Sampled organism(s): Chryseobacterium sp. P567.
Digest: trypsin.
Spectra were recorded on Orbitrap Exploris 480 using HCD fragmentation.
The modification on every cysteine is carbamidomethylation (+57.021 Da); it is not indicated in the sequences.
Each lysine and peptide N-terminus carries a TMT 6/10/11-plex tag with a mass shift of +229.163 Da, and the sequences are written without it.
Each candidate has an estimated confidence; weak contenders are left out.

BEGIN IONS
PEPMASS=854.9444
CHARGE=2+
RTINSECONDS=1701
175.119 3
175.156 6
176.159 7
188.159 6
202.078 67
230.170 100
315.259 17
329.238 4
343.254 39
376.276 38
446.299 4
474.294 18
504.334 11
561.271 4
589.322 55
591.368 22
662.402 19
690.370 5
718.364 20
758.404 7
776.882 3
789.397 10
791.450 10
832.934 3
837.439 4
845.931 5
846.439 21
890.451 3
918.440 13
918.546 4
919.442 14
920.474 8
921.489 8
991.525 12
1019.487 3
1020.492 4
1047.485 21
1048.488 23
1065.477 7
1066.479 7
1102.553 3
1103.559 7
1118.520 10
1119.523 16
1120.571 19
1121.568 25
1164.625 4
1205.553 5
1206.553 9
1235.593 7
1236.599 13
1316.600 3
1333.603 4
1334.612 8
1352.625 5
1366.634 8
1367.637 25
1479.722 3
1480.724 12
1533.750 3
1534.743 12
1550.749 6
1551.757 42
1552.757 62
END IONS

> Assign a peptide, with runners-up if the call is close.
LMDEAEEASQK
ID confidence: 0.99

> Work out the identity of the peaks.
230.170 → tag ion
315.259 → a(1)
343.254 → b(1)
376.276 → y(1)
446.299 → a(2)
474.294 → b(2)
504.334 → y(2)
589.322 → b(3)
591.368 → y(3)
662.402 → y(4)
690.370 → a(4)
718.364 → b(4)
789.397 → b(5)
791.450 → y(5)
845.931 → parent-H2O 2+
890.451 → a(6)
918.440 → b(6)
919.442 → b(6) iso1
991.525 → y(7)
1019.487 → a(7)
1020.492 → a(7) iso1
1047.485 → b(7)
1048.488 → b(7) iso1
1102.553 → y(8)-H2O
1118.520 → b(8)
1120.571 → y(8)
1121.568 → y(8) iso1
1205.553 → b(9)
1235.593 → y(9)
1333.603 → b(10)
1366.634 → y(10)